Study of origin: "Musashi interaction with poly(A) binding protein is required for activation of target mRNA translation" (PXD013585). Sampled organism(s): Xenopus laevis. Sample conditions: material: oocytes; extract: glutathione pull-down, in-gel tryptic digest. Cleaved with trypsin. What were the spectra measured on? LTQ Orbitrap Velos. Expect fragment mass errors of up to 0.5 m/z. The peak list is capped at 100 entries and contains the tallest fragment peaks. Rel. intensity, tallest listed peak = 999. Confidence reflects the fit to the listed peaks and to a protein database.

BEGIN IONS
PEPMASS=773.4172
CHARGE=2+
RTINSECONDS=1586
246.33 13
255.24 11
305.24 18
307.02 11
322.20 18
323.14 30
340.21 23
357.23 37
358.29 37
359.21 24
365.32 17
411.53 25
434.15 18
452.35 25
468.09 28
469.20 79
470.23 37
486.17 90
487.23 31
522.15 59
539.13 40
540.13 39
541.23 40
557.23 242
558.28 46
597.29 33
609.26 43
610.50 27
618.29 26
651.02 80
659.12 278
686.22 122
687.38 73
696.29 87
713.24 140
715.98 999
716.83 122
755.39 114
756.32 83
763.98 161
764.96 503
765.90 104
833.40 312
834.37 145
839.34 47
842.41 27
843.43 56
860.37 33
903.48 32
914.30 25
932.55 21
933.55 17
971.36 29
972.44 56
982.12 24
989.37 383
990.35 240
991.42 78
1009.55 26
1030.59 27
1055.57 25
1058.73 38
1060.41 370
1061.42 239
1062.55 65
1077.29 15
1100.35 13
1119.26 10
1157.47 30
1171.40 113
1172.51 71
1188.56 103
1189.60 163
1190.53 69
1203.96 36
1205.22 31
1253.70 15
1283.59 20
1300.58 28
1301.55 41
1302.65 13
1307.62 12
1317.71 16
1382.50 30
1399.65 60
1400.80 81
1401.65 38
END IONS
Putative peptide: DNKQAGVFEPTLVK (confidence 99%)
Modified residues: none
Elemental formula: C69H112N18O22
Calculated monoisotopic mass: 1544.8199 Da
Mass error: -0.0 ppm
Backbone bonds with an ion: 10 of 13
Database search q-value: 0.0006
Observed mass: 1544.820 Da
What each peak is:
b3-H2O+ 340.21
y3+ 359.21
b4-H2O+ 468.09
b4-NH3+ 469.20
b4+ 486.17
b4+ isotope 487.23
b5-H2O+ 539.13
y5+ or b5+ 557.23
b6-NH3+ 597.29
y12++ 659.12
y6+ 686.22
b7-NH3+ 696.29
b7+ 713.24
y13++ 715.98
y7+ 833.40
y7+ isotope 834.37
b8-H2O+ 842.41
b8+ 860.37
y8+ 932.55
b9+ or y9+ 989.37
y10+ 1060.41
y10+ isotope 1061.42
y11+ 1188.56
b12-NH3+ 1283.59
b12+ 1300.58
b13-NH3+ 1382.50
b13+ 1399.65